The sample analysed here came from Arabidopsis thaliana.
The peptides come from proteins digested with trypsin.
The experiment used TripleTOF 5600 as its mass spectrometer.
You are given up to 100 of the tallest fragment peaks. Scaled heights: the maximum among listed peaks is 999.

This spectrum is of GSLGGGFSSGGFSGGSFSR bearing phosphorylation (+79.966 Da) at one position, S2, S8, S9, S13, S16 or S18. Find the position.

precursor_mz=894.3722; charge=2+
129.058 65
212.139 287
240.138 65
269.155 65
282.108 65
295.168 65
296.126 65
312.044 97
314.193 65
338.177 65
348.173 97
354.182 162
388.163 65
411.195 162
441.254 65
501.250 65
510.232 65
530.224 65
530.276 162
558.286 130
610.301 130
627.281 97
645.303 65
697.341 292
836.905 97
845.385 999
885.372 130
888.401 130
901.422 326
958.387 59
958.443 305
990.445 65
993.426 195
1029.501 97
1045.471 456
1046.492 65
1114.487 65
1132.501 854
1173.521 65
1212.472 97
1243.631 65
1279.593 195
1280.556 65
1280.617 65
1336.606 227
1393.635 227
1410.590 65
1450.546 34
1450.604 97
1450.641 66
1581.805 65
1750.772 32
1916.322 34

A modification at S2 accounts for y12 at 1132.501, y14 at 1336.606 and y15 at 1393.635, whereas one at S8 does not. The observation of y11 at 1045.471, y12 at 1132.501 and y14 at 1336.606 is consistent with S2 and inconsistent with S9. When tested against y9 at 901.422, y11 at 1045.471 and y12 at 1132.501, the placement at S2 holds and the placement at S13 does not. S2 carries the modification: GS[Phospho]LGGGFSSGGFSGGSFSR.

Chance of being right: 0.99
Interpreted peaks:
610.30,y6
697.34,y7
901.42,y9
958.44,y10
1045.47,y11
1132.50,y12
1279.59,y13
1336.61,y14
1393.64,y15
1450.64,y16
1114.49,y12-H2O
240.14,b3-H3PO4
354.18,b5-H3PO4
411.20,b6-H3PO4
645.30,b8-H3PO4
993.43,b12-H3PO4
845.39,p-H3PO4 2+
885.37,p-H2O 2+